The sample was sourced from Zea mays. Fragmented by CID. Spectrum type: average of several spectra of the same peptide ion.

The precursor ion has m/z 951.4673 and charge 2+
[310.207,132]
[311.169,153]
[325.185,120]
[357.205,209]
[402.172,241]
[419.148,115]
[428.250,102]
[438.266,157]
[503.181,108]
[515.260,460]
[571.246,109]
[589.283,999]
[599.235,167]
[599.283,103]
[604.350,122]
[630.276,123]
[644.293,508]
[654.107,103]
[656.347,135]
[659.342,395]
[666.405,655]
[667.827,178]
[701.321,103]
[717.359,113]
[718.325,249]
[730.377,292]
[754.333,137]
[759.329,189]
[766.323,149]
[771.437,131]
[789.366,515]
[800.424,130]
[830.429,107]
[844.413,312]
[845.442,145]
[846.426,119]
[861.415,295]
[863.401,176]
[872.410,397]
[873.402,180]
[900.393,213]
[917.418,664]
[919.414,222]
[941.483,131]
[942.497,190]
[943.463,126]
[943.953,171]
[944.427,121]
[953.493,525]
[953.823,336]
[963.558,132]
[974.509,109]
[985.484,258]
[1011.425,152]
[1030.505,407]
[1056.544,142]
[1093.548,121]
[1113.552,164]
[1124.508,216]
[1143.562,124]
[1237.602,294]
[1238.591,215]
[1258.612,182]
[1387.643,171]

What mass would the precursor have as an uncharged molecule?
The neutral mass is 1900.920 Da, from (m/z − 1.00728) × 2.

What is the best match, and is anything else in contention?
GC[Carbamidomethyl]ALLEDLLQAEADDIR (prob. 99%)

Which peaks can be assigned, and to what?
| m/z | ion |
|---|---|
| 589.28 | y5 |
| 718.33 | y6 |
| 789.37 | y7 |
| 917.42 | y8 |
| 1030.51 | y9 |
| 1143.56 | y10 |
| 1258.61 | y11 |
| 1387.64 | y12 |
| 402.17 | b4 |
| 515.26 | b5 |
| 644.29 | b6 |
| 759.33 | b7 |
| 872.41 | b8 |
| 985.48 | b9 |
| 1113.55 | b10 |
| 701.32 | y6-17 |
| 900.39 | y8-17 |
| 844.41 | a8 |
| 873.40 | b8 iso1 |

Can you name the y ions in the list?
y5, y6, y7, y8, y9, y10, y11 and y12.

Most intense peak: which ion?
The peak at m/z 589.283 is the ion y5, which here means the last 5 residues (ADDIR), charge 1+.

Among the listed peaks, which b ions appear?
b4, b5, b6, b7, b8, b9 and b10.